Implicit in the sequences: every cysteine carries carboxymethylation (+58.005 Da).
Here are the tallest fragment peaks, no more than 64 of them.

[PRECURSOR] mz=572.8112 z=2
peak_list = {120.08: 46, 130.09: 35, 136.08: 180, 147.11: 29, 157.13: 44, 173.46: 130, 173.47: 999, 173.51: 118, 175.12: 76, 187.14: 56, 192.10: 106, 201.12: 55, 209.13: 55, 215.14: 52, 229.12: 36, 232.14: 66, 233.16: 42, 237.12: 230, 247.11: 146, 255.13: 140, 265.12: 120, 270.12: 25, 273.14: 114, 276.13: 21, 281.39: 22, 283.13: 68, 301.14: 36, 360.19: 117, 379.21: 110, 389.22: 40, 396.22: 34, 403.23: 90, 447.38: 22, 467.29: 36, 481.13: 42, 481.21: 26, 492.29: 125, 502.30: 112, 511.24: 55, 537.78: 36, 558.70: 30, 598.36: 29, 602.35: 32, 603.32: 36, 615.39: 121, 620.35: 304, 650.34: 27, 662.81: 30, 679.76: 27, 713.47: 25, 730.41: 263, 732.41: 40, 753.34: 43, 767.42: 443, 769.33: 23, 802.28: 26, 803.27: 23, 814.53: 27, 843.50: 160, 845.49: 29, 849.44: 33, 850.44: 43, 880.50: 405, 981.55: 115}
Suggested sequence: YTLFQIFGR
How sure: almost certain
Elemental formula: C56H81N13O13
Theoretical neutral mass: 1143.6077 Da
Precursor mass error: +0.1 ppm
Precursor neutral mass: 1143.608 Da
Residues whose order the peaks leave open: none
Fragment assignments: 175.12 (y(1)), 232.14 (y(2)), 379.21 (y(3)), 492.29 (y(4)), 620.35 (y(5)), 767.42 (y(6)), 880.50 (y(7)), 981.55 (y(8)), 265.12 (b(2)), 603.32 (y(5)-NH3), 247.11 (b(2)-H2O), 360.19 (b(3)-H2O), 237.12 (a(2)), 187.14 (internal-TL-CO), 215.14 (internal-TL), 276.13 (internal-FQ), 389.22 (internal-LFQ), 502.30 (internal-LFQI), 120.08 (imm F), 136.08 (imm Y)

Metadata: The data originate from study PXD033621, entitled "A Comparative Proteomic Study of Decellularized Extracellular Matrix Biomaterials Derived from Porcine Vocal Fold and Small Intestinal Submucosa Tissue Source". Taxonomy: Sus scrofa. Protein digestion was performed with trypsin. Analysis was carried out on Orbitrap Fusion.